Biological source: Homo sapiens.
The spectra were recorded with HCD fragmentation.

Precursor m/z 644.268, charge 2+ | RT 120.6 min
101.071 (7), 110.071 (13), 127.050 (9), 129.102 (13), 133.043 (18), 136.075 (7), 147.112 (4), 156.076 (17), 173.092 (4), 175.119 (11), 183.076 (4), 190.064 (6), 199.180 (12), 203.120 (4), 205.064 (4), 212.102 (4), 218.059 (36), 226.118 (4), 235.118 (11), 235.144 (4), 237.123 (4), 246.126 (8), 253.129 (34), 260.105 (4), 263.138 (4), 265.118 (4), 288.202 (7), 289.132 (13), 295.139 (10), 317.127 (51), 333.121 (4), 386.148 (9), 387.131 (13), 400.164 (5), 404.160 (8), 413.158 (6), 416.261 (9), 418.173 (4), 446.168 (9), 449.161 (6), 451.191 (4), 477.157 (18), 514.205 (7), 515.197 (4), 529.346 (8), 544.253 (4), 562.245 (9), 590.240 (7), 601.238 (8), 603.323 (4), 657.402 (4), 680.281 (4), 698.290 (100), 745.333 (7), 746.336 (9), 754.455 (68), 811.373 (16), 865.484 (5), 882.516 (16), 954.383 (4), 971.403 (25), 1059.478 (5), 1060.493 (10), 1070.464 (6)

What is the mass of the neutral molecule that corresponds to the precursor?
1286.521 Da, obtained as 2 × (m/z − 1.00728).

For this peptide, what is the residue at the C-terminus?
H (histidine).

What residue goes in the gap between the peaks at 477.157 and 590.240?
Observed 113.083, residue mass 113.084, matched to leucine or isoleucine (L/I).

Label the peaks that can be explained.
156.076 [y1+]; 253.129 [y2+]; 413.158 [y3+]; 514.205 [y4+]; 601.238 [y5+]; 698.290 [y6+]; 811.373 [y7+]; 971.403 [y8+]; 1070.464 [y9+]; 218.059 [b2+]; 317.127 [b3+]; 477.157 [b4+]; 590.240 [b5+]; 235.118 [y2-H2O+]; 680.281 [y6-H2O+]; 133.043 [a1+]; 190.064 [a2+]; 289.132 [a3+]; 449.161 [a4+]; 562.245 [a5+]; 260.105 [internal-VC[Carbamidomethyl]]; 446.168 [internal-PSTC[Carbamidomethyl]]; 110.071 [immonium H]

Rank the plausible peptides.
C[Carbamidomethyl]GVC[Carbamidomethyl]LPSTC[Carbamidomethyl]PH
Match probability: 0.99